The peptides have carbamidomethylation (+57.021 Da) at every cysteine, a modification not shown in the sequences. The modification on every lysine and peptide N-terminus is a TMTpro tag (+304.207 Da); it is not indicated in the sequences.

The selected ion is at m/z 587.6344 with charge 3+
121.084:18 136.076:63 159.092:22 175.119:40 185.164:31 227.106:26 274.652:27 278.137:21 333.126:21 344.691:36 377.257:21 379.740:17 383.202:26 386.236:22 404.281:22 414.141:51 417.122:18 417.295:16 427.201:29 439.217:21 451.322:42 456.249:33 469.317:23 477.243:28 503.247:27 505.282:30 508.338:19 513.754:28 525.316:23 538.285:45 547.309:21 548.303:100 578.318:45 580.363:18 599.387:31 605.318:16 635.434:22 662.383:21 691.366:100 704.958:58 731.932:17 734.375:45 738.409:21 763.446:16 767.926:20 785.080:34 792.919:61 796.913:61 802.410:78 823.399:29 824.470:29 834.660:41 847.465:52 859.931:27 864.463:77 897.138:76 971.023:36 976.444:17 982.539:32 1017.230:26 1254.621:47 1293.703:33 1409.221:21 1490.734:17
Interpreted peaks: y1+ +R 175.12, y7+ 864.46, b2+ +DQ 548.30, b3+ +W 734.38, imm Y 136.08, imm W 159.09
Possible identities:
1. DQWYNVLEFSR (0.90)
Modifications: only the fixed ones
Chemical formula: C75[13C]7H118N18[15N]2O23
Theoretical neutral mass: 1759.8854 Da
Mass error: -2.3 ppm
Intensity explained: 16%
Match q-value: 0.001
Source protein: DCN1-like protein 5 (DCUN1D5, Q9BTE7)
Residues: 195-205
Protein's organism: Homo sapiens
Order not shown by the fragments: D1-Q2, N5-S10

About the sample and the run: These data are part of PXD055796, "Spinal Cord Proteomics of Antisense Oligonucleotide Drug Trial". Source organism: Homo sapiens. Conditions of this sample: run type: fraction series; material: spinal cord tissue; extract: high-pH reversed-phase peptide fraction; fraction: 87. Digestion of the proteins employed trypsin. Fragmentation was carried out by HCD, with Orbitrap Astral as the instrument.